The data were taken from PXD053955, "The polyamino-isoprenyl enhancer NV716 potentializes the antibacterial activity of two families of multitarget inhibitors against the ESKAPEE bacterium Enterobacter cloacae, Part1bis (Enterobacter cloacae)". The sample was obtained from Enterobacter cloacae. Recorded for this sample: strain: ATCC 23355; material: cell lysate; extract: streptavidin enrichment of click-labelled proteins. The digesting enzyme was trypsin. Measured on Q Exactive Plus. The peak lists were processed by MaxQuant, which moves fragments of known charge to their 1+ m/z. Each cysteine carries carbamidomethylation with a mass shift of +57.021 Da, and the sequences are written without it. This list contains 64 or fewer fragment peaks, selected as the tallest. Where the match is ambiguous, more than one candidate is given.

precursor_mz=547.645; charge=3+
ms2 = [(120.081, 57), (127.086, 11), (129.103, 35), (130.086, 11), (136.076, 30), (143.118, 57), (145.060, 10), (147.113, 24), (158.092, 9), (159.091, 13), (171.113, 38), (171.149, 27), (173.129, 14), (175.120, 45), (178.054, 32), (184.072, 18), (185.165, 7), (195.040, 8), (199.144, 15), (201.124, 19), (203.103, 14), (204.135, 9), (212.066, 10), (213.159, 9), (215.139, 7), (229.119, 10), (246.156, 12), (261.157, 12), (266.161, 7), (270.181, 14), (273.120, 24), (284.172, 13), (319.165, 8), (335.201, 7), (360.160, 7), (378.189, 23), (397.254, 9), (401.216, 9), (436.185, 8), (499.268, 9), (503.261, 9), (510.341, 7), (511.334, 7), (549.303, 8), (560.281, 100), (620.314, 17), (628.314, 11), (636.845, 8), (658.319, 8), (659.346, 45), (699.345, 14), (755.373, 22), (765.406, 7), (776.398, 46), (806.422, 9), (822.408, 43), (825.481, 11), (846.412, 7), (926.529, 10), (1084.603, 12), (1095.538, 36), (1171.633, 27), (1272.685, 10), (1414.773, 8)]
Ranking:
* AVVVTSGTTSEVLLHK, probability 99%
Elemental formula: C72H125N19O24
Calculated monoisotopic mass: 1639.9145 Da
Bonds covered: 11 of 15
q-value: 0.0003
Neutral mass: 1639.913 Da
Marked peaks: {"129.10": "y1-H2O", "130.09": "y1-NH3", "143.12": "a2", "147.11": "y1", "171.11": "b2", "266.16": "y2-H2O", "270.18": "b3", "284.17": "y2", "397.25": "y3", "510.34": "y4", "636.85": "y12^2", "825.48": "y7", "926.53": "y8", "1084.60": "y10", "1171.63": "y11", "1272.69": "y12"}